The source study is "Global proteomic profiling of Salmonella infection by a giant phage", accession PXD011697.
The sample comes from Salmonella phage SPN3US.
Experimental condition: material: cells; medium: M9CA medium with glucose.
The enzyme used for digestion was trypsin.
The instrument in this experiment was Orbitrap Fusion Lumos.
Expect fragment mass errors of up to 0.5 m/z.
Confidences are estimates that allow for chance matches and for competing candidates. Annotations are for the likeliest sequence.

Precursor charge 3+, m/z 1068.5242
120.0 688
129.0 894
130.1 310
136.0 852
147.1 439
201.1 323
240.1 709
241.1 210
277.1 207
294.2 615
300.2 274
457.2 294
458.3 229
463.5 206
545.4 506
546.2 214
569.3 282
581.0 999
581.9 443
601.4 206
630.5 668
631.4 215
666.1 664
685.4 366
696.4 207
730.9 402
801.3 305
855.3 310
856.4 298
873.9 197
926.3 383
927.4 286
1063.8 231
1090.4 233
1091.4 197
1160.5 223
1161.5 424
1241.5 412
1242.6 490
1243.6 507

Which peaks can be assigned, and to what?
120.0 -> Imm-F, 129.0 -> a_1 or y_1-H2O, 136.0 -> Imm-Y, 147.1 -> y_1, 277.1 -> y_2-NH3, 294.2 -> y_2, 457.2 -> y_3, 463.5 -> b_9 2+, 545.4 -> b_10 2+, 569.3 -> b_5, 581.0 -> b_11 2+, 630.5 -> b_12 2+, 666.1 -> b_13 2+, 685.4 -> y_12 2+, 801.3 -> y_7, 855.3 -> b_8, 926.3 -> b_9, 927.4 -> b_9 13C, 1160.5 -> b_11, 1241.5 -> y_11, 1242.6 -> b_12-NH3, 1243.6 -> b_23-H2O 2+

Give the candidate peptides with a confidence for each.
RGELIGNDAYAVAEFVEKPDIDTAGDYFK
Reliability: very strong

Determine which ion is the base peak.
m/z 581.0 is assigned as b_11 2+, that is, the first 11 residues (RGELIGNDAYA), charge 2+.

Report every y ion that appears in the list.
y1, y2, y3, y7, y11 and y12.

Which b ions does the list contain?
b5, b8, b9, b10, b11, b12 and b13.